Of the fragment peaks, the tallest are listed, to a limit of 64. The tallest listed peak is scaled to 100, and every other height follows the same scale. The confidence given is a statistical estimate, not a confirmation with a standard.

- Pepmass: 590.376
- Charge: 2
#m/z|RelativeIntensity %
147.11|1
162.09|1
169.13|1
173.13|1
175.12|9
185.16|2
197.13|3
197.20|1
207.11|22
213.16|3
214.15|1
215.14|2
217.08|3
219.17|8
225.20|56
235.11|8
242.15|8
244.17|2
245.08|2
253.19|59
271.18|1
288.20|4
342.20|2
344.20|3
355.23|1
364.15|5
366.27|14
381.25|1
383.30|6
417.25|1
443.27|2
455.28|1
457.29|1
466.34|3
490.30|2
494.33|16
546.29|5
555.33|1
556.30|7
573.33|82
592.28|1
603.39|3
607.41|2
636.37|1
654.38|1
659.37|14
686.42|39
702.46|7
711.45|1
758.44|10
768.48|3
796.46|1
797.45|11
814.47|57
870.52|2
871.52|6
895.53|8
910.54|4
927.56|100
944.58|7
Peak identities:
m/z 175.12: y1
m/z 197.13: int(TI-H2O)
m/z 214.15: int(LQ-CO)
m/z 215.14: int(TI)
m/z 225.20: a2
m/z 242.15: int(LQ)
m/z 253.19: b2
m/z 271.18: y2-NH3
m/z 288.20: y2
m/z 355.23: int(LLQ)
m/z 366.27: b3
m/z 466.34: a4
m/z 494.33: b4
m/z 555.33: y5-H2O
m/z 573.33: y5
m/z 607.41: b5
m/z 686.42: y6
m/z 796.46: y7-H2O
m/z 797.45: y7-NH3
m/z 814.47: y7
m/z 910.54: y8-NH3
m/z 927.56: y8
Hits: {"(+26.02)-LLLQIPSTIR": "85%", "anything else": "15%"}
Calculated monoisotopic mass: 1178.7387 Da
Cleavages seen: 6 of 9
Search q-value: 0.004
Protein match: Exostosin-1 (EXT1, Q16394)
Neutral mass: 1178.737 Da
Residues the ladder does not order: L1-L2, P6-T8

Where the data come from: The origin of the sample is Homo sapiens. Sample conditions: material: kidney glomeruli (laser-microdissected, FFPE biopsy); clinical group: membranous nephropathy. The protease used was trypsin. The measurements were made on Q Exactive.